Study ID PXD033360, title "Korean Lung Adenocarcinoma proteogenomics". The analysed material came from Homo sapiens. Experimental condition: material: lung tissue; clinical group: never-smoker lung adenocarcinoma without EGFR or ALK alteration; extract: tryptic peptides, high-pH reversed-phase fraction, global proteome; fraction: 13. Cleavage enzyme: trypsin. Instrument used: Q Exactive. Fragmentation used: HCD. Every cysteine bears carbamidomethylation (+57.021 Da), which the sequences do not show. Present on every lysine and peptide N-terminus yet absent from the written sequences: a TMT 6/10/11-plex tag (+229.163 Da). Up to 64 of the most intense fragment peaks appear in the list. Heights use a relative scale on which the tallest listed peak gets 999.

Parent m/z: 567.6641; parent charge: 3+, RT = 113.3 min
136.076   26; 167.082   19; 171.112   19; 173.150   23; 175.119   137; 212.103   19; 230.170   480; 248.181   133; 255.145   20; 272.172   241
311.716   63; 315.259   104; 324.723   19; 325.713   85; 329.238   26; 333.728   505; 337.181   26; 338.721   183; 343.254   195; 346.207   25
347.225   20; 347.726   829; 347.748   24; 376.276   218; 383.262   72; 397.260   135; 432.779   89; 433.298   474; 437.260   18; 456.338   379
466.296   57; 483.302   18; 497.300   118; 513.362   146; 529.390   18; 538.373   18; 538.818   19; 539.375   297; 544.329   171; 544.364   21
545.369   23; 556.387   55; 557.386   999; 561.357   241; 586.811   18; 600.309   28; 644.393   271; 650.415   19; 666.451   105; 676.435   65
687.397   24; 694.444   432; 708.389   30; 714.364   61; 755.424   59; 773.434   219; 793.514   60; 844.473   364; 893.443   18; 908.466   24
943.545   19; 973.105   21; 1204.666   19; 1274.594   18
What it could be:
* ILTHVAEM[Oxidation]QGK (confidence 99%)
Chemical formula: C69[13C]8H131N17[15N]2O21S | Theoretical neutral mass: 1699.9697 Da | Intensity explained: 75% | Stretches of unproven order: none
Peak labels:
171.112  internal VA
230.170  cleaved tag
315.259  a(1)
338.721  b(4)-H2O^2
343.254  b(1)
347.726  b(4)^2
376.276  y(1)
397.260  b(5)^2
432.779  b(6)^2
433.298  y(2)
456.338  b(2)
497.300  b(7)^2
529.390  a(3)
539.375  b(3)-H2O
544.329  y(3)-NH3
557.386  b(3)
561.357  y(3)
644.393  y(4)-CH4SO
666.451  a(4)
676.435  b(4)-H2O
694.444  b(4)
708.389  y(4)
773.434  y(5)-CH4SO
793.514  b(5)
844.473  y(6)-CH4SO
908.466  y(6)
943.545  y(7)-CH4SO